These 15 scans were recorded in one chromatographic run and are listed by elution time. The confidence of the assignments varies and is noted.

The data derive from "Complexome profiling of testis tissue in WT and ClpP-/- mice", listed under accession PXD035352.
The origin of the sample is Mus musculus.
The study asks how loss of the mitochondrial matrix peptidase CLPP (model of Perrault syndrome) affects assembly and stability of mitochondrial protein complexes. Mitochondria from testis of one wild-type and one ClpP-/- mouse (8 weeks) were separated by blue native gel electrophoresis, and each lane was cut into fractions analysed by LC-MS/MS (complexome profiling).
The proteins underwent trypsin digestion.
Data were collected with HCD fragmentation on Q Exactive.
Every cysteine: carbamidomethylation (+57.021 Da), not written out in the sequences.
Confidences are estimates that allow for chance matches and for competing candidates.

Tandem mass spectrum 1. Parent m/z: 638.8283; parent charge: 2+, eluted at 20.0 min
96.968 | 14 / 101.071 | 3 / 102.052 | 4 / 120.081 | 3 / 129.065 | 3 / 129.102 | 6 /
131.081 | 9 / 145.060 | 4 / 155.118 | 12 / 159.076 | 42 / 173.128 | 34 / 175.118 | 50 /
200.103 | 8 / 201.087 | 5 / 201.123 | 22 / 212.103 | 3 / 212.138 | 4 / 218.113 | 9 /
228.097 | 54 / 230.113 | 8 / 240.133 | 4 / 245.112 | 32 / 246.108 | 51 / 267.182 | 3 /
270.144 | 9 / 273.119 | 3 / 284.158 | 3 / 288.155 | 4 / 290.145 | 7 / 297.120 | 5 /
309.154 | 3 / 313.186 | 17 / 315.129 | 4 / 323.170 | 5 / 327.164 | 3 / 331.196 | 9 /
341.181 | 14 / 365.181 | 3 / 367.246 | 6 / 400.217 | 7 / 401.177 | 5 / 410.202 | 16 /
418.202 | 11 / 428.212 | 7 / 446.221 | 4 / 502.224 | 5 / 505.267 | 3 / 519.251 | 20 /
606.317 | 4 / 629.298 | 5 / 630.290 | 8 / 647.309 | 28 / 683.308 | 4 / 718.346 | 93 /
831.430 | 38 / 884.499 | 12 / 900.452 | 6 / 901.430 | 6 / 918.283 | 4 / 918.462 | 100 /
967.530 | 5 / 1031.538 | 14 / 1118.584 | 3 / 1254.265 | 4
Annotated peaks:
mz,ion
175.118,y1
290.145,y2
418.202,y3
519.251,y4
647.309,y5
718.346,y6
831.430,y7
918.462,y8
1031.538,y9
1118.584,y10
159.076,b2
246.108,b3
446.221,b5
273.119,y2-NH3
401.177,y3-NH3
502.224,y4-NH3
629.298,y5-H2O
900.452,y8-H2O
901.430,y8-NH3
228.097,b3-H2O
341.181,b4-H2O
428.212,b5-H2O
131.081,a2
218.113,a3
145.060,int GS
173.128,int SI-CO
200.103,int AQ
201.123,int SI
212.103,int QT-H2O
230.113,int QT
270.144,int SIS-H2O
288.155,int SIS
313.186,int LAQ
400.217,int SLAQ
101.071,imm. Q
Likeliest peptide: TGSISLAQTQDR
Chance of being right: 99%

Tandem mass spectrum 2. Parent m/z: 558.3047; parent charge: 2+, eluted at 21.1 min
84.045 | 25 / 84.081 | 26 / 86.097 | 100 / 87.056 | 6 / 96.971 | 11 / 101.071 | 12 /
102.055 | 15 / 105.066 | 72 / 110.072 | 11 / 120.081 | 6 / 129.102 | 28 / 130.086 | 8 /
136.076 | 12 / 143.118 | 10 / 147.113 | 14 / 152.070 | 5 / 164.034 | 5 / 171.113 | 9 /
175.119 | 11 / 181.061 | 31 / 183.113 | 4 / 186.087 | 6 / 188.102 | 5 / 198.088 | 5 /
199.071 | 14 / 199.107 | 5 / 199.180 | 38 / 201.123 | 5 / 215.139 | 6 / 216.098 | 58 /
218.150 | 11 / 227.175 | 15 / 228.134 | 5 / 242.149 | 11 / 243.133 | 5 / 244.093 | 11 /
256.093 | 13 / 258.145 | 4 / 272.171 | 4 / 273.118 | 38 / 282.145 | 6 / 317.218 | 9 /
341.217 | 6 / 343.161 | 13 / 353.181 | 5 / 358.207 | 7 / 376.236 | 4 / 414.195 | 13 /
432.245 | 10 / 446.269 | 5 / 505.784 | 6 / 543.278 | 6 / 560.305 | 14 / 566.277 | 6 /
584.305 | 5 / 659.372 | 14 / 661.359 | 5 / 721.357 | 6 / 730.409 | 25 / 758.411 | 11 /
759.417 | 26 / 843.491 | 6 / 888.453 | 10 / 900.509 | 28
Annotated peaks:
mz,ion
147.113,y1
218.150,y2
317.218,y3
432.245,y4
560.305,y5
659.372,y6
730.409,y7
843.491,y8
900.509,y9
216.098,b2
273.118,b3
129.102,y1-H2O
130.086,y1-NH3
201.123,y2-NH3
543.278,y5-NH3
505.784,y10-H2O^2+
198.088,b2-H2O
199.071,b2-NH3
256.093,b3-NH3
188.102,a2
143.118,int GL-CO
171.113,int GL
186.087,int QG
228.134,int VQ
242.149,int GLA
244.093,int QD
341.217,int GLAV
343.161,int VQD
414.195,int AVQD
84.045,imm. Q-NH3
84.081,imm. K-NH3
86.097,imm. L/I
101.071,imm. Q
Likeliest peptide: SQGLAVQDVAK
Chance of being right: 99%

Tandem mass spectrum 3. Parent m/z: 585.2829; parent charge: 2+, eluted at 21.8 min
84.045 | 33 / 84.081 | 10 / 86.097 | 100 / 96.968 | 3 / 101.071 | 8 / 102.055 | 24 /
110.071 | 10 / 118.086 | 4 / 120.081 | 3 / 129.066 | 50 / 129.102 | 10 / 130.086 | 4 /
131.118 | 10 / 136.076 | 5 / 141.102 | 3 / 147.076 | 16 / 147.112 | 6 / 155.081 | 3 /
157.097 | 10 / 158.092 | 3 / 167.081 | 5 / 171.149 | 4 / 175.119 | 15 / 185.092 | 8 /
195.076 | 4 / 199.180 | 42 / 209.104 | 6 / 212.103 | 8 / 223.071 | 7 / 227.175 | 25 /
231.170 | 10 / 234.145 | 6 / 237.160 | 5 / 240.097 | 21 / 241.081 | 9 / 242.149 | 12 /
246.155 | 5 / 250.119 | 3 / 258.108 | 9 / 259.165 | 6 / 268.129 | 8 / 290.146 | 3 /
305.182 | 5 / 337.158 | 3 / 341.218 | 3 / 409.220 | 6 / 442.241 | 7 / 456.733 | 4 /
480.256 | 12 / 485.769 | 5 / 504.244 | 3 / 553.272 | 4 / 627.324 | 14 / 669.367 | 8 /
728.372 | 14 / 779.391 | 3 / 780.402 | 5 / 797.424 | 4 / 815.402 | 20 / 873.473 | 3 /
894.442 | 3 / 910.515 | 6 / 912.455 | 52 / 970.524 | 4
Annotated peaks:
mz,ion
175.119,y1
246.155,y2
409.220,y3
480.256,y4
627.324,y5
728.372,y6
815.402,y7
912.455,y8
456.733,y8^2+
258.108,b2
158.092,y1-NH3
894.442,y8-H2O
240.097,b2-H2O
241.081,b2-NH3
102.055,a1
504.244,int PSTFA
84.045,imm. E-H2O
101.071,imm. Q
120.081,imm. F
136.076,imm. Y
Likeliest peptide: EQPSTFAYAR
Chance of being right: 99%

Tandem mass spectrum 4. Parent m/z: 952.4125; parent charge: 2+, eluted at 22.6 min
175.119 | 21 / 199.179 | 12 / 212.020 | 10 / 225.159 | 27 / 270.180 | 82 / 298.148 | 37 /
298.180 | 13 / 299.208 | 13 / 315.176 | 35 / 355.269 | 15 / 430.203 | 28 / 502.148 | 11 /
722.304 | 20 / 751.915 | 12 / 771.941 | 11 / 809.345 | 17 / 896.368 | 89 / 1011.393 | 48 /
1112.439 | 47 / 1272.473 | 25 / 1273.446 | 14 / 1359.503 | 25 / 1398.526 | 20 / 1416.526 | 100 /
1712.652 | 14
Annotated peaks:
mz,ion
175.119,y1
270.180,b3
Likeliest peptide: GVIIM(ox)GEDDDSHPSEMR
Chance of being right: 50%
Other possibilities: GVIIMGEDDDSHPSEM(ox)R - 5%
The peaks do not settle the modification site.

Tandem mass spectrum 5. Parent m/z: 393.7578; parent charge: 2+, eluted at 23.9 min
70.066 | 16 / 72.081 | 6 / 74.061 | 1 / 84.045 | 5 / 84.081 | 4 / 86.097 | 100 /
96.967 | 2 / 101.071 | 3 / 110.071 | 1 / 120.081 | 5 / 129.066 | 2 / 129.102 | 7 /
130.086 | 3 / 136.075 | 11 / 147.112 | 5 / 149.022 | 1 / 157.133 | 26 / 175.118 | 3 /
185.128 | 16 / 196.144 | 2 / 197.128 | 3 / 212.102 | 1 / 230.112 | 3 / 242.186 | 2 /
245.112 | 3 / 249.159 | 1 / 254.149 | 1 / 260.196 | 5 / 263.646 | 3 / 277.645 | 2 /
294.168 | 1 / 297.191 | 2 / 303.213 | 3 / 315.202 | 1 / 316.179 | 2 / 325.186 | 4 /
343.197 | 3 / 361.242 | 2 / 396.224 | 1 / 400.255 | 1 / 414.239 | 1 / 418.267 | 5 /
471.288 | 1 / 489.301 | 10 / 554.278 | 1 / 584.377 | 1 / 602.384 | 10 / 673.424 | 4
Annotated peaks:
mz,ion
147.112,y1
260.196,y2
361.242,y3
489.301,y4
602.384,y5
673.424,y6
185.128,b2
129.102,y1-H2O
130.086,y1-NH3
242.186,y2-H2O
471.288,y4-H2O
584.377,y5-H2O
157.133,a2
212.102,int QT-H2O
230.112,int QT
325.186,int LQT-H2O
343.197,int LQT
74.061,imm. T
84.045,imm. Q-NH3
84.081,imm. K-NH3
86.097,imm. L/I
101.071,imm. Q
Likeliest peptide: LALQTLK
Chance of being right: 99%

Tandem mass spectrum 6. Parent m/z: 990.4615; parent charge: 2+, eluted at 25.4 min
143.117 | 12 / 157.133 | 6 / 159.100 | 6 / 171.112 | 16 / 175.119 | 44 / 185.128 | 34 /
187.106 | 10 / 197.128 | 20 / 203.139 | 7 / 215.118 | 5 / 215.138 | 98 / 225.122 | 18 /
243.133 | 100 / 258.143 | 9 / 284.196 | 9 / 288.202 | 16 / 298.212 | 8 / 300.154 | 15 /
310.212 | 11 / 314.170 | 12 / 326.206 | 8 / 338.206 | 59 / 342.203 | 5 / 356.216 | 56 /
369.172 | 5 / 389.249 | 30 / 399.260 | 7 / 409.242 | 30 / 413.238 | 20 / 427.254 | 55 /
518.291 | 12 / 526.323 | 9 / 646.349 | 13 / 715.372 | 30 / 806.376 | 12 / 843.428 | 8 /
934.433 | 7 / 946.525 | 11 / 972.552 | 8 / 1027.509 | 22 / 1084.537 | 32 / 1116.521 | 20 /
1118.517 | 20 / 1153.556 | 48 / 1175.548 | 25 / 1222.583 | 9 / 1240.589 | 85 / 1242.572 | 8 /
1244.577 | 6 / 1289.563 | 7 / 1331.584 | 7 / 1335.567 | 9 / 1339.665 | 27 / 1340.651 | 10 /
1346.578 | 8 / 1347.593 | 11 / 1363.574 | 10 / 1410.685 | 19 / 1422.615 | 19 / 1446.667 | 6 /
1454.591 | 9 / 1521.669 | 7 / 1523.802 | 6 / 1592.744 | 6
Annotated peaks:
mz,ion
175.119,y1
288.202,y2
806.376,y6
934.433,y7
1454.591,y11
298.212,b3
526.323,b5
Likeliest peptide: LLALDPM(ox)M(ox)EQEMEEIR
Chance of being right: 85%

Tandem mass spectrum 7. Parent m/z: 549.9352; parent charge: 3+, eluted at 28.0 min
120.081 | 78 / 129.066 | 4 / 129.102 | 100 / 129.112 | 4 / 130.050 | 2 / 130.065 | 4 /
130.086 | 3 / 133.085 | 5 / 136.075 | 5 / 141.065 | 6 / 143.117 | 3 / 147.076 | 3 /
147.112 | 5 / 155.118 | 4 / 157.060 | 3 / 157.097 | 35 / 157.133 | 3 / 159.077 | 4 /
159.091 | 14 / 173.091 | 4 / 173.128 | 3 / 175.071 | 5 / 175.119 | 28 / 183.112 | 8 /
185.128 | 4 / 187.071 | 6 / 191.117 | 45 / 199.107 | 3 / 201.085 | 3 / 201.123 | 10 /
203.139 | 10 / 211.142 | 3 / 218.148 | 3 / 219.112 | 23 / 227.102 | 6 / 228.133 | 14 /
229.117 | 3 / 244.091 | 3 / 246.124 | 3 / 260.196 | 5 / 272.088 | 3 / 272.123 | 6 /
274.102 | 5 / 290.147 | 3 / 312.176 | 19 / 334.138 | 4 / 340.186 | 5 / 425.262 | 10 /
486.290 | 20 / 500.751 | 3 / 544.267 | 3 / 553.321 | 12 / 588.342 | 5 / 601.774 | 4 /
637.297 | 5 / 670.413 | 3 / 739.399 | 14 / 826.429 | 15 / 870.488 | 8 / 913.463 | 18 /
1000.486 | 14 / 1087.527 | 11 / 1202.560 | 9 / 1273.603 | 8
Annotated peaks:
mz,ion
175.119,y1
312.176,y2
425.262,y3
553.321,y4
739.399,y5
826.429,y6
913.463,y7
1000.486,y8
500.751,y8^2+
1087.527,y9
544.267,y9^2+
1202.560,y10
601.774,y10^2+
1273.603,y11
637.297,y11^2+
157.097,b2
228.133,b3
129.102,a2
147.076,int SS-CO
157.060,int SS-H2O
159.077,int AD-CO
175.071,int SS
187.071,int AD
191.117,int AF-CO
219.112,int AF
274.102,int ADS
290.147,int AFA
334.138,int FAD
120.081,imm. F
129.112,imm. R
159.091,imm. W
Likeliest peptide: GVAFADSSSSWQLHR
Chance of being right: 99%

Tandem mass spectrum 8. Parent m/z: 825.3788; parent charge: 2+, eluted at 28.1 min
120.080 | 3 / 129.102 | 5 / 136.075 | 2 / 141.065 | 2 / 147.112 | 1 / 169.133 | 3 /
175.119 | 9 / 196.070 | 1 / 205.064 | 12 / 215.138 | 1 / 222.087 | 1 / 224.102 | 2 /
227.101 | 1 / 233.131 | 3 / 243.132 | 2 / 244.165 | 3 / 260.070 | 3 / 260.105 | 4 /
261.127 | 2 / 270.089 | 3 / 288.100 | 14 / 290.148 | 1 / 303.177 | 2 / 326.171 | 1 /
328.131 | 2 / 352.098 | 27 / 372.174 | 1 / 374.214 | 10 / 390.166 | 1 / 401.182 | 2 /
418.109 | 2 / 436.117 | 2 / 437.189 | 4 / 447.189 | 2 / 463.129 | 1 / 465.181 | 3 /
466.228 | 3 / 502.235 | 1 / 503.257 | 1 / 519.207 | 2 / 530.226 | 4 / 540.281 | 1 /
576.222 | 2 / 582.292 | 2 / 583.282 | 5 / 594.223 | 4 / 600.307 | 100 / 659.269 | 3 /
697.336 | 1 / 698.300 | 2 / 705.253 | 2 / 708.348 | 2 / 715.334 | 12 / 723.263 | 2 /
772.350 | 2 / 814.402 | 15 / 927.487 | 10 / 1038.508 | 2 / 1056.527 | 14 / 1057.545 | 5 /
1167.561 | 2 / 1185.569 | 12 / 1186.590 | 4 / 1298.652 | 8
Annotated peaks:
mz,ion
175.119,y1
303.177,y2
374.214,y3
503.257,y4
600.307,y5
715.334,y6
814.402,y7
927.487,y8
1056.527,y9
1185.569,y10
1298.652,y11
205.064,b2
352.098,b3
465.181,b4
594.223,b5
723.263,b6
582.292,y5-H2O
583.282,y5-NH3
1038.508,y9-H2O
1167.561,y10-H2O
141.065,b2-CH4SO
288.100,b3-CH4SO
401.182,b4-CH4SO
530.226,b5-CH4SO
659.269,b6-CH4SO
705.253,b6-H2O
772.350,b7-CH4SO
437.189,a4
215.138,int LE-CO
227.101,int PE
233.131,int M(ox)L-CO
243.132,int LE
261.127,int M(ox)L
372.174,int LEE
390.166,int M(ox)LE
447.189,int GM(ox)LE
519.207,int M(ox)LEE
Likeliest peptide: M(ox)GM(ox)LEEIVDPEAQR
Chance of being right: 99%

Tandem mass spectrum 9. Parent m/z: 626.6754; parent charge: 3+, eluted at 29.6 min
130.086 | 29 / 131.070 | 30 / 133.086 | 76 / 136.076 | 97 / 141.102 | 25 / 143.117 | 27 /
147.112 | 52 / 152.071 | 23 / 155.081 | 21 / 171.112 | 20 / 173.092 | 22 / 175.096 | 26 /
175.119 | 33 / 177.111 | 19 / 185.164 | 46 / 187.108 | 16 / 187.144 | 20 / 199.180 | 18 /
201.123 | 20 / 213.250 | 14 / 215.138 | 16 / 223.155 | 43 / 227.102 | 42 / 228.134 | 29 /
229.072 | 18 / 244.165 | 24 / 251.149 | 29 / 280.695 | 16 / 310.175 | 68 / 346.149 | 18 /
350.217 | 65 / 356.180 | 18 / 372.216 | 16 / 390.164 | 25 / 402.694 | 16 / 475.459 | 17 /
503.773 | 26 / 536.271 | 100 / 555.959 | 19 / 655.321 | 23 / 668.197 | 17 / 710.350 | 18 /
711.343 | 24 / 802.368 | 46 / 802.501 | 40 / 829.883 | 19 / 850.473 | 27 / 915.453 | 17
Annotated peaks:
mz,ion
147.112,y1
310.175,y2
536.271,y4
802.368,y6
915.453,y7
555.959,y14^3+
350.217,b3
850.473,b8
130.086,y1-NH3
655.321,y5-H2O
185.164,a2
390.164,int PEY
136.076,imm. Y
Likeliest peptide: LVHINTTALLEHPEYK
Chance of being right: 90%

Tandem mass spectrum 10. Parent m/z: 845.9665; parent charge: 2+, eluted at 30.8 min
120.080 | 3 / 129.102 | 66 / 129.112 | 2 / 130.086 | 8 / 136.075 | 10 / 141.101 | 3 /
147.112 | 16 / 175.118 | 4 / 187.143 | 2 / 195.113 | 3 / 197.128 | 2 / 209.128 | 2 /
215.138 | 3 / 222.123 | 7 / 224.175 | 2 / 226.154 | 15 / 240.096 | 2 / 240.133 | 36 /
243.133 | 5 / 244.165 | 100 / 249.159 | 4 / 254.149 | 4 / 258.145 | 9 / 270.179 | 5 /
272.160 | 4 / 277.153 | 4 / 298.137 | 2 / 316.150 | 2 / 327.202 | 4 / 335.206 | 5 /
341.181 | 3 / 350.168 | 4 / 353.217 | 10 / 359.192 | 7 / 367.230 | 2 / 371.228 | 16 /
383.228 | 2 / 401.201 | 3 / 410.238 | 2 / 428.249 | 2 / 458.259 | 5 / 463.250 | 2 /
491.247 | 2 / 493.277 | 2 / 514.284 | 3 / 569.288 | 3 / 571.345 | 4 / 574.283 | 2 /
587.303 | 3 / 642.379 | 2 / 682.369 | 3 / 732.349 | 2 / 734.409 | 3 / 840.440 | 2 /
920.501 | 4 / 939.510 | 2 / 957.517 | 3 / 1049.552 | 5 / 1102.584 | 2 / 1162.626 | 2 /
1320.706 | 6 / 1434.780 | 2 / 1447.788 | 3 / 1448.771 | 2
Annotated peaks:
mz,ion
147.112,y1
244.165,y2
359.192,y3
458.259,y4
571.345,y5
734.409,y6
920.501,y8
1049.552,y9
1162.626,y10
1320.706,y12
258.145,b2
371.228,b3
428.249,b4
642.379,b6
957.517,b9
129.102,y1-H2O
130.086,y1-NH3
226.154,y2-H2O
341.181,y3-H2O
240.133,b2-H2O
353.217,b3-H2O
410.238,b4-H2O
840.440,b8-H2O
939.510,b9-H2O
1102.584,b10-H2O
187.143,int TL-CO
197.128,int TL-H2O
215.138,int TL
243.133,int LE
249.159,int YI-CO
254.149,int LGT-H2O
272.160,int LGT
277.153,int YI
298.137,int ESV-H2O
316.150,int ESV
350.168,int SVY
401.201,int GTLE
463.250,int SVYI
491.247,int YIVD
136.075,imm. Y
Likeliest peptide: EKLGTLESVYIVDPK
Chance of being right: 99%

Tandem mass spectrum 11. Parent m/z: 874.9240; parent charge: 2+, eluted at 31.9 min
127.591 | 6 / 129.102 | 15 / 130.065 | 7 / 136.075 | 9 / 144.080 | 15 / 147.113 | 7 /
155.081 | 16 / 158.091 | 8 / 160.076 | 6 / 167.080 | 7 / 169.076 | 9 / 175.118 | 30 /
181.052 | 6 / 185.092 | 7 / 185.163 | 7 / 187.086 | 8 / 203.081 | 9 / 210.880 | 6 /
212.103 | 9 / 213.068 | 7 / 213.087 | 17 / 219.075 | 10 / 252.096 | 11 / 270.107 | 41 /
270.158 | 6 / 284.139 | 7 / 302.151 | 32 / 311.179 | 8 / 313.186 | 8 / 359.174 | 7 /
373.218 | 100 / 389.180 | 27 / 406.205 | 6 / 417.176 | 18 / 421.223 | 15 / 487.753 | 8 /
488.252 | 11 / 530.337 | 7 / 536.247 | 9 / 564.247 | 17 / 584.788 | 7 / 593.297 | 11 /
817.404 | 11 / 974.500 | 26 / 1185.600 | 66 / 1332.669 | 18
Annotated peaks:
mz,ion
175.118,y1
373.218,y3
488.252,y4
974.500,y8
487.753,y8^2+
1185.600,y10
593.297,y10^2+
1332.669,y11
817.404,y14^2+
213.087,b2
270.107,b3
417.176,b4
564.247,b5
158.091,y1-NH3
584.788,y10-NH3^2+
252.096,b3-H2O
185.092,a2
389.180,a4
536.247,a5
155.081,int PG
212.103,int PN
302.151,int PGF
Likeliest peptide: DPGFFPNPNKFDPTR
Chance of being right: 99%

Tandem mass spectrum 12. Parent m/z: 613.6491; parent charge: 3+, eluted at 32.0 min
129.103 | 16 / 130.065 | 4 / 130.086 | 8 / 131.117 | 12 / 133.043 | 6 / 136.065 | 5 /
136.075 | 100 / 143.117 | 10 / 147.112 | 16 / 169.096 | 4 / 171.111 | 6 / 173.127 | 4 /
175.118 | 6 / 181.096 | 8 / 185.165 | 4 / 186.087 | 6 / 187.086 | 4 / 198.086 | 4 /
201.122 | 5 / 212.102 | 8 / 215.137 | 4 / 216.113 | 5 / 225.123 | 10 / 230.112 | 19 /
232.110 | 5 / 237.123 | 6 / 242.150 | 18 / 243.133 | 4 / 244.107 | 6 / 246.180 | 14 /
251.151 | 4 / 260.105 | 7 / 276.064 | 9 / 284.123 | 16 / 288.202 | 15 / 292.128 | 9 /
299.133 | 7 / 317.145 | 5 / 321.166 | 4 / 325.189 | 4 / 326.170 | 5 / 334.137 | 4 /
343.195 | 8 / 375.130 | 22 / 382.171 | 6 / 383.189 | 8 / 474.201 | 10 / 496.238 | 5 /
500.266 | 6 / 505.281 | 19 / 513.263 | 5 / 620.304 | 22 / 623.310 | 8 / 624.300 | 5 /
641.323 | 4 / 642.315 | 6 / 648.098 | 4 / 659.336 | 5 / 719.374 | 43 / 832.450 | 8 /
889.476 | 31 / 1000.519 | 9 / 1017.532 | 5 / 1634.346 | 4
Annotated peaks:
mz,ion
147.112,y1
246.180,y2
173.127,y3^2+
505.281,y4
620.304,y5
719.374,y6
832.450,y7
889.476,y8
1017.532,y9
641.323,y11^2+
242.150,b2
343.195,b3
659.336,b6
129.103,y1-H2O
130.086,y1-NH3
1000.519,y9-NH3
500.266,y9-H2O^2+
225.123,b2-NH3
325.189,b3-H2O
326.170,b3-NH3
642.315,b6-NH3
143.117,int GI-CO
171.111,int GI
186.087,int QG
212.102,int QT-H2O
230.112,int QT
232.110,int CV-CO
260.105,int CV
276.064,int DC
292.128,int YQ
299.133,int TQS-H2O
317.145,int TQS
375.130,int VDC
474.201,int VDCV
133.043,imm. C(cam)
136.075,imm. Y
Likeliest peptide: LQTQSTYQGIVDCVVK
Chance of being right: 99%

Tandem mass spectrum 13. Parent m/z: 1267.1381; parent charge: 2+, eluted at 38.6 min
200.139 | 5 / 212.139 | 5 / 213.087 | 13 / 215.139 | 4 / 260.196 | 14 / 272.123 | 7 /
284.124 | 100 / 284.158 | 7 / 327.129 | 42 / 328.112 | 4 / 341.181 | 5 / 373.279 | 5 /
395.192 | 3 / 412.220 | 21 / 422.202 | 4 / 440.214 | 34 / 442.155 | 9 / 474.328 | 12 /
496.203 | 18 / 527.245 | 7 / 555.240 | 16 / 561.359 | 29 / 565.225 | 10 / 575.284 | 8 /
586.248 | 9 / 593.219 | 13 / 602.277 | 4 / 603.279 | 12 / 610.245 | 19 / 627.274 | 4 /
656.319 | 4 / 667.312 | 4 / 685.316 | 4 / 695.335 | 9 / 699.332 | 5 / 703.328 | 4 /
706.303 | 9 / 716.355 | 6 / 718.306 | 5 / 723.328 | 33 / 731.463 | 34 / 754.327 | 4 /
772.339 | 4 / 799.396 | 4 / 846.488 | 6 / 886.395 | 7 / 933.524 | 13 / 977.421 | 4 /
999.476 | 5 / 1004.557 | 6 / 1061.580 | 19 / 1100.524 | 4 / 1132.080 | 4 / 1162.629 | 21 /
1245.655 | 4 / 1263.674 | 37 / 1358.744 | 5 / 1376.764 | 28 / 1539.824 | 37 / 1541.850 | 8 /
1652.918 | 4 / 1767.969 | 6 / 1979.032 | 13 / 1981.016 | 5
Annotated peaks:
mz,ion
260.196,y2
373.279,y3
474.328,y4
561.359,y5
731.463,y7
846.488,y8
933.524,y9
1004.557,y10
1061.580,y11
1162.629,y12
1263.674,y13
1376.764,y14
1539.824,y15
1652.918,y16
1979.032,y19
272.123,b3
440.214,b5
555.240,b6
1245.655,y13-H2O
1358.744,y14-H2O
422.202,b5-H2O
977.421,b10-NH3
412.220,a5
527.245,a6
213.087,int DP
215.139,int LT
284.124,int PAD
327.129,int PDN
328.112,int DPD
442.155,int DPDN
496.203,int PADPD
603.279,int PDNIY
610.245,int PADPDN
716.355,int PDNIYL
Likeliest peptide: DGVPADPDNIYLTTGASDGISTILK
Chance of being right: 99%

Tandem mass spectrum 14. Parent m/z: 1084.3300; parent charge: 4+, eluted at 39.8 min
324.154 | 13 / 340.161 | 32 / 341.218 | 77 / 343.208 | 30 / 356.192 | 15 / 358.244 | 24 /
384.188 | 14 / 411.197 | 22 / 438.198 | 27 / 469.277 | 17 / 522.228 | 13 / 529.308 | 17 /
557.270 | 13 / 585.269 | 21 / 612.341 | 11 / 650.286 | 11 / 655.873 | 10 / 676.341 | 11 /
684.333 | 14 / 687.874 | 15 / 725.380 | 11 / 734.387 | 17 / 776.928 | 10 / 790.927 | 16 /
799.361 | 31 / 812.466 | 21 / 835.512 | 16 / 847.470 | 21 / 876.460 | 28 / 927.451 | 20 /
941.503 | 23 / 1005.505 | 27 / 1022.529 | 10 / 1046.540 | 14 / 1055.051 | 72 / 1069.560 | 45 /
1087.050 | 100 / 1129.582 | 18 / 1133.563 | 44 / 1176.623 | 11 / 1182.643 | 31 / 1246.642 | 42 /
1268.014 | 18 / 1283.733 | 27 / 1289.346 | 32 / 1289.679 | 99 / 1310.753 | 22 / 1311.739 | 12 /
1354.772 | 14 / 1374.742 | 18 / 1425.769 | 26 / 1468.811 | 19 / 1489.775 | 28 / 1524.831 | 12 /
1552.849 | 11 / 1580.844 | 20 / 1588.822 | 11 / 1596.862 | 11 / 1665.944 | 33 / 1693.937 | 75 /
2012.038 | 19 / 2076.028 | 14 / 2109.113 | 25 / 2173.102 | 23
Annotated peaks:
mz,ion
343.208,y3
529.308,y5
676.341,y6
876.460,y8
1005.505,y9
1133.563,y10
1246.642,y11
1374.742,y12
687.874,y12^2+
1489.775,y13
1588.822,y14
2076.028,y18
2173.102,y19
1087.050,y19^2+
1289.346,y35^3+
341.218,b3
469.277,b4
1182.643,b32^3+
812.466,y8-CH4SO
941.503,y9-CH4SO
1069.560,y10-CH4SO
655.873,y12-CH4SO^2+
1425.769,y13-CH4SO
1524.831,y14-CH4SO
2012.038,y18-CH4SO
1055.051,y19-CH4SO^2+
324.154,int PPE
340.161,int PQN
356.192,int VQQ
411.197,int PQNA
438.198,int PPEN
585.269,int PPENF
684.333,int PPENFV
1289.679,y35^3+ isotope
Likeliest peptide: LVQQPQNASTFINRPALGILPPENFVDKLQESLM(ox)SVAPR
Chance of being right: 90%

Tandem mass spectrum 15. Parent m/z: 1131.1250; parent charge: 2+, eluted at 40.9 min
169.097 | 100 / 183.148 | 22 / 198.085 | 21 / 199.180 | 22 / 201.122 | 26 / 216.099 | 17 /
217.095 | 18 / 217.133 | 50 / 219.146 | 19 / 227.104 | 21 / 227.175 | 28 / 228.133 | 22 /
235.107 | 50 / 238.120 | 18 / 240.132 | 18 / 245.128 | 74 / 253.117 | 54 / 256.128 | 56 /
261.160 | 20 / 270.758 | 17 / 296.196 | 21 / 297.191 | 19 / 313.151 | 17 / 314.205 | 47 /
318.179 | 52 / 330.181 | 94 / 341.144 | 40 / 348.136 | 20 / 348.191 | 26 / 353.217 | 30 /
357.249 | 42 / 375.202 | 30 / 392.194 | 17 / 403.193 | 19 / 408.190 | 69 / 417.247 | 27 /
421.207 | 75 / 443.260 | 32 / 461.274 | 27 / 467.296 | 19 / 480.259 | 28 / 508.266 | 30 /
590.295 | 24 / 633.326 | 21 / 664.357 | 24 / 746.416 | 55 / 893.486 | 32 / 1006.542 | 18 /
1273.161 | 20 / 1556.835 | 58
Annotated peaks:
mz,ion
357.249,y3
746.416,y6
893.486,y7
1556.835,y13
235.107,b2
348.191,b3
461.274,b4
467.296,y4-H2O
217.095,b2-H2O
330.181,b3-H2O
443.260,b4-H2O
296.196,int SLI-H2O
314.205,int SLI
341.144,int PEN
375.202,int LFN
Likeliest peptide: FSLILMPENPILFNFQPLK
Chance of being right: 90%